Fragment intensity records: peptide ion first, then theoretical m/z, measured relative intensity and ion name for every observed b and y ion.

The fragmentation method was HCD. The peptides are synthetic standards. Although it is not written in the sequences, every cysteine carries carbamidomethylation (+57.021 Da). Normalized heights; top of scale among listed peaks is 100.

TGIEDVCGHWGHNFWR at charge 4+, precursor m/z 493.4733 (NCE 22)
159.076 32 b2
175.119 1 y1
272.160 16 b3
311.658 2 y4^2+
361.198 3 y2
380.188 1 y5^2+
399.521 1 y9^3+
401.203 3 b4
408.699 1 y6^2+
450.528 3 b12^3+
452.865 6 y10^3+
485.208 2 b9^2+
485.888 16 y11^3+
488.542 3 b13^3+
501.738 4 y7^2+
508.267 2 y3
516.230 5 b5
524.230 33 y12^3+
567.244 100 y13^3+
570.268 4 y8^2+
598.779 14 y9^2+
599.591 2 b15^3+
604.939 66 y14^3+
615.298 1 b6
622.310 6 y4
623.946 53 y15^3+
675.288 2 b12^2+
678.794 23 y10^2+
728.328 9 y11^2+
785.841 26 y12^2+
816.390 1 y6
850.363 26 y13^2+
1002.469 1 y7

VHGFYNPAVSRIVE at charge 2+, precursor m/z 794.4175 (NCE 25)
148.060 5 y1
237.135 100 b2
247.129 2 y2
294.156 23 b3
441.224 21 b4
516.314 3 y4
603.346 16 y5
604.288 24 b5
614.815 9 b11^2+
671.357 24 b12^2+
702.414 5 y6
718.331 32 b6
720.891 49 b13^2+
744.883 96 y13^2+
773.452 4 y7
870.504 49 y8
886.421 4 b8
984.547 32 y9
1147.611 29 y10
1294.679 11 y11
1351.700 96 y12

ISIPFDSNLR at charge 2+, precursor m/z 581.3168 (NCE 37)
175.119 8 y1
201.123 13 b2
288.203 3 y2
402.246 1 y3
424.717 19 y7^2+
489.278 33 y4
604.305 29 y5
751.373 35 y6
848.426 100 y7
961.510 4 y8
1048.542 8 y9

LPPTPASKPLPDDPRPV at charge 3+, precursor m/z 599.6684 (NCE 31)
211.144 20 b2
215.139 5 y2
398.203 8 y7^2+
445.261 4 b9^2+
468.293 100 y4
503.272 3 y9^2+
583.320 2 y5
694.880 13 y13^2+
793.930 6 y15^2+
795.400 16 y7
889.514 3 b9
1005.536 12 y9

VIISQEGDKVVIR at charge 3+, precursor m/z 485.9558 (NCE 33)
175.119 21 y1
213.160 29 b2
288.203 7 y2
387.271 8 y3
485.764 27 b9^2+
522.296 15 y9^2+
565.812 91 y10^2+
614.435 9 y5
622.354 100 y11^2+
678.896 14 y12^2+
729.462 4 y6
786.483 24 y7
915.526 23 y8
1043.584 6 y9
1130.616 7 y10

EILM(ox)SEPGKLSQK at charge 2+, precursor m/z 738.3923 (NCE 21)
147.113 11 y1
243.134 15 b2
275.171 6 y2
356.218 9 b3
362.203 18 y3
475.287 13 y4
503.253 16 b4
560.787 28 y10^2+
590.285 7 b5
617.329 100 y11^2+
665.340 6 b12^2+
673.871 19 y12^2+
719.328 29 b6
757.457 96 y7
886.499 13 y8
973.531 31 y9
1001.497 4 b9
1114.581 11 b10
1120.567 15 y10
1201.613 7 b11
1233.651 9 y11
1329.672 8 b12

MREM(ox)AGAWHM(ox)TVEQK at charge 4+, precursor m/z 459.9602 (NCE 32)
147.113 89 y1
209.099 24 b3^2+
275.171 48 y2
282.617 51 b4^2+
288.149 47 b2
404.214 39 y3
417.191 100 b3
444.716 46 y7^2+
503.282 12 y4
537.755 38 y8^2+
543.734 9 b9^2+
564.227 65 b4
569.264 23 y14^3+
601.785 50 y10^2+
604.330 38 y5
637.303 28 y11^2+
751.365 59 y6
888.424 26 y7

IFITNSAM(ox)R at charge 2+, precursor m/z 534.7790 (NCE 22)
175.119 2 y1
261.160 91 b2
322.154 2 y2
348.161 3 y6^2+
374.244 20 b3
393.191 9 y3
404.703 28 y7^2+
475.292 9 b4
478.237 14 y8^2+
480.223 12 y4
589.334 3 b5
594.266 29 y5
676.366 1 b6
695.314 83 y6
747.404 1 b7
808.398 100 y7
894.439 1 b8
955.467 12 y8

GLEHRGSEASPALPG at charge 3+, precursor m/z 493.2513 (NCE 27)
171.113 1 b2
173.092 100 y2
286.176 2 y3
300.155 1 b3
433.709 1 b8^2+
469.228 3 b9^2+
512.744 19 b10^2+
561.270 14 b11^2+
593.315 1 b5
596.789 83 b12^2+
653.331 24 b13^2+
654.321 4 y13^2+
701.857 2 b14^2+
737.369 1 b7
866.411 1 b8
937.449 2 b9
1024.481 6 b10
1192.571 7 b12

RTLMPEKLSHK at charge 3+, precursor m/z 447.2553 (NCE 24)
147.113 31 y1
284.172 3 y2
306.695 12 y5^2+
371.204 5 y3
371.240 36 b3
419.743 46 y7^2+
428.739 4 b7^2+
484.288 32 y4
485.281 13 b8^2+
502.281 68 b4
597.327 100 b10^2+
612.383 16 y5
728.376 36 b6
741.425 9 y6
838.478 28 y7
856.471 3 b7